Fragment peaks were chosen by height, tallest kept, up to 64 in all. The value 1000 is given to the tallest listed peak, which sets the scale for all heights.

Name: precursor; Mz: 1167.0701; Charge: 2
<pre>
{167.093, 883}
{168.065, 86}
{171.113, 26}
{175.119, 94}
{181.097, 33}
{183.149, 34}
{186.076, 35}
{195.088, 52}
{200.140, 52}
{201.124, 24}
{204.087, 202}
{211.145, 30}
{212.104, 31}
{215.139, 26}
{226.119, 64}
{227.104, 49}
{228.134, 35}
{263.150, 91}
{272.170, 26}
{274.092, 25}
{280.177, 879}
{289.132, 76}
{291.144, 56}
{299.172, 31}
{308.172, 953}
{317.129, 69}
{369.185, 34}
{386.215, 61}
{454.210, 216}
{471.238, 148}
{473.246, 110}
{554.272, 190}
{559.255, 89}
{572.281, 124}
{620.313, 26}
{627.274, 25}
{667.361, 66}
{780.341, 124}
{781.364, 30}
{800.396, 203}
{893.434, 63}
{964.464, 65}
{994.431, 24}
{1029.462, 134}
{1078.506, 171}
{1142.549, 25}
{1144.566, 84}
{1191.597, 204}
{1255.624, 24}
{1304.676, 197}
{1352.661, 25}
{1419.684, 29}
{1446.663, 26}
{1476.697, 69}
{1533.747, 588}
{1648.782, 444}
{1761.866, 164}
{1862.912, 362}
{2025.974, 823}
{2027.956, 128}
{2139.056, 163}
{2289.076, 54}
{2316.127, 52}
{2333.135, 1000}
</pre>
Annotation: 167.093 a1; 175.119 y1; 195.088 b1; 200.140 int IN-CO; 212.104 int PN; 215.139 int TL; 228.134 int IN; 280.177 a2; 299.172 int INA; 308.172 b2; 369.185 y3-NH3; 386.215 y3; 471.238 b3; 473.246 y4; 554.272 b4-H2O; 572.281 b4; 620.313 y5; 667.361 b5-H2O; 780.341 y6; 800.396 b6; 893.434 y7; 964.464 y8; 1029.462 b9; 1078.506 y9; 1142.549 b10; 1191.597 y10; 1255.624 b11; 1304.676 y11; 1352.661 b12-NH3; 1419.684 y12; 1533.747 y14; 1648.782 y15; 1761.866 y16; 1862.912 y17; 2025.974 y18; 2027.956 b18-NH3; 2139.056 y19; 2333.135 precursor
Top candidate: (cam)-HLYTLDGGDIINALC(cam)FSPNR, probability 80% / H(cam)LYTLDGGDIINALC(cam)FSPNR, probability 5%

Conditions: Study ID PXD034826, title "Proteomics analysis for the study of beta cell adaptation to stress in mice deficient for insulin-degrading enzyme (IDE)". The sample was taken from Mus musculus. Conditions of this sample: strain: NOD; material: pancreatic islets. Cleaved with trypsin. These spectra were measured on timsTOF. Multiply charged fragments may be listed at their singly charged m/z, since the data were charge-deconvoluted.